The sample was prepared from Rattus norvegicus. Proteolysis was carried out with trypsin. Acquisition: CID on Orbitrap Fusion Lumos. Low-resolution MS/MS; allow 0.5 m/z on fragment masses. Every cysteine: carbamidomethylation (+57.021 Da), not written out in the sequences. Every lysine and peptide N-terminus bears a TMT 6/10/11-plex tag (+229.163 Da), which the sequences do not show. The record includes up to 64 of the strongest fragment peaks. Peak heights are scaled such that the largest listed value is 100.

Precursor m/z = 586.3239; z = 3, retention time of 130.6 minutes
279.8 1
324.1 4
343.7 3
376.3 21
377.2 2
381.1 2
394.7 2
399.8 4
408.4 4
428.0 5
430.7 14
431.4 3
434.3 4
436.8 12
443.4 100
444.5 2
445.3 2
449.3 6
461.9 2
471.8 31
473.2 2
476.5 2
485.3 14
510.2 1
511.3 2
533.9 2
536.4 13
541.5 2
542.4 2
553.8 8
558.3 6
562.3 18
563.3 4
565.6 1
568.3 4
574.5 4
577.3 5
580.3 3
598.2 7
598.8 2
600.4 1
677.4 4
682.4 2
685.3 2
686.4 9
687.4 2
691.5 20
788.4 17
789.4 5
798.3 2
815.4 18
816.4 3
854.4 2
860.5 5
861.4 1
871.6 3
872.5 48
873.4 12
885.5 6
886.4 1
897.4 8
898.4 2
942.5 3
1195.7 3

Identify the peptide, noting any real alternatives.
#1 SQLQEGPPEWK | 0.99

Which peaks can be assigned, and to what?
376.3 [y1 +K], 562.3 [y2 +W], 788.4 [y4 +PE], 885.5 [y5 +P], 443.4 [y5^2+], 942.5 [y6 +G], 471.8 [y6^2+], 536.4 [y7^2+ +E], 445.3 [b2 +SQ], 558.3 [b3 +L], 686.4 [b4 +Q], 815.4 [b5 +E], 408.4 [b5^2+], 872.5 [b6 +G], 436.8 [b6^2+], 485.3 [b7^2+ +P], 533.9 [b8^2+ +P], 1195.7 [b9 +E], 598.2 [b9^2+], 691.5 [b10^2+ +W], 377.2 [y1 isotope], 563.3 [y2 isotope], 687.4 [b4 isotope], 789.4 [y4 isotope], 816.4 [b5 isotope], 873.4 [b6 isotope], 886.4 [y5 isotope]

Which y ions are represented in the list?
y1, y2, y4, y5, y6 and y7.

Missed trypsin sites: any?
It has none.

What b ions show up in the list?
b2, b3, b4, b5, b6, b7, b8, b9 and b10.

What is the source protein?
Fibrinogen alpha chain (Fga, P06399), residues 240 to 250 (not unique: other genes encoding it, 1).